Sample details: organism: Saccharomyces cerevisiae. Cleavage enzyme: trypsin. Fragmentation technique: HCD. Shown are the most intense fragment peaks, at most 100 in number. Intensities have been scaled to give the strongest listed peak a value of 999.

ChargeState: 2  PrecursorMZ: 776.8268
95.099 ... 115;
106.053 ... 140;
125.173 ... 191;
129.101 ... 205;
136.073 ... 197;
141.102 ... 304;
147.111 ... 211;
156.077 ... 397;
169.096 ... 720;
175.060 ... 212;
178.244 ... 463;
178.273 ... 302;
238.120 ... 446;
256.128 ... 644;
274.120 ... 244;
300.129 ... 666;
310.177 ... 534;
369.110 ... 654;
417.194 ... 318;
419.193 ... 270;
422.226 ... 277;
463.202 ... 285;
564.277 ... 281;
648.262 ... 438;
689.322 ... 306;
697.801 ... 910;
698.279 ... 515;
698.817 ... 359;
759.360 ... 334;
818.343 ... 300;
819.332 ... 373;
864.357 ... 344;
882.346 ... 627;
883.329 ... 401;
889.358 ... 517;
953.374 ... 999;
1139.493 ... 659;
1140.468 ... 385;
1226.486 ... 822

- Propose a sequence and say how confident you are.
  GTPASWASM(ox)NAYSGH
Estimated confidence: 99%

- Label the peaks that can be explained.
  y1 156.077 | y3 300.129 | y4 463.202 | y6 648.262 | y8 882.346 | y9 953.374 | y11 1226.486 | y13(2+) 697.801 | b3 256.128 | y8-CH4SO 818.343 | b3-H2O 238.120 | immonium Y 136.073